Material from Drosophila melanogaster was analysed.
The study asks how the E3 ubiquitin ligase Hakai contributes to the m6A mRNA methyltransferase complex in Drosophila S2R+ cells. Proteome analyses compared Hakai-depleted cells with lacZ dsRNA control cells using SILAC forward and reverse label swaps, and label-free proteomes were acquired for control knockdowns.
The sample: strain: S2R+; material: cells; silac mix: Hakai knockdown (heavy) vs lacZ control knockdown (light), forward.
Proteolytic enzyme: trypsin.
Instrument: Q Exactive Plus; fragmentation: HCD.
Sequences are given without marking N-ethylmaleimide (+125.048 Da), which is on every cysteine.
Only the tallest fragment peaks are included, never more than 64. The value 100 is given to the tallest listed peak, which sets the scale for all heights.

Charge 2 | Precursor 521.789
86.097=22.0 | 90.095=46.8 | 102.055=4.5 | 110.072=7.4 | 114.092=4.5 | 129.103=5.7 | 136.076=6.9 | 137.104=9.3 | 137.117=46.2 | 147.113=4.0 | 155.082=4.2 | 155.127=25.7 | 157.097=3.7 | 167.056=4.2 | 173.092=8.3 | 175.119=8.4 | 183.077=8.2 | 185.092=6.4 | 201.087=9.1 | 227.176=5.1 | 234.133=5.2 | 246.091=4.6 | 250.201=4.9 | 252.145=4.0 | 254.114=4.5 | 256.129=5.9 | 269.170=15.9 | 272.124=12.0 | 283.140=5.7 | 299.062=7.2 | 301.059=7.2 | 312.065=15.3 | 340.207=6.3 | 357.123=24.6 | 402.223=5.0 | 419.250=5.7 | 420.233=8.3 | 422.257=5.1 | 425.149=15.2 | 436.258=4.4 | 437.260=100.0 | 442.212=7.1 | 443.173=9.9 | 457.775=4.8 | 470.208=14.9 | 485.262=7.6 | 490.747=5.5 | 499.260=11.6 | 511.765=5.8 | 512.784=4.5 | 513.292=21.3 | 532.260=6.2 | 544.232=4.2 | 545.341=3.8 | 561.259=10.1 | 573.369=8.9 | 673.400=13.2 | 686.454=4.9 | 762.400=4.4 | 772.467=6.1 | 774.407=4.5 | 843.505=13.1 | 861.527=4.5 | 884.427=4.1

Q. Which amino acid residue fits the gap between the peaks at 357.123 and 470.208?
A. A gap of 113.085 fits leucine or isoleucine (L/I), residue mass 113.084.

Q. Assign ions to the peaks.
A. y1 (155.13) | y2 (269.17) | y3 (340.21) | y4 (437.26) | y5 (573.37) | y6 (686.45) | b2 (357.12) | b3 (470.21) | b6 (774.41) | y1-H2O (137.12) | y2-NH3 (252.15) | y4-H2O (419.25) | y4-NH3 (420.23) | a3 (442.21) | parent-H2O^2+ (512.78) | PAN internal (283.14) | immonium L/I (86.10)

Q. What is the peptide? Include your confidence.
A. CQLK(+8.01)PANK(+8.01), 0.99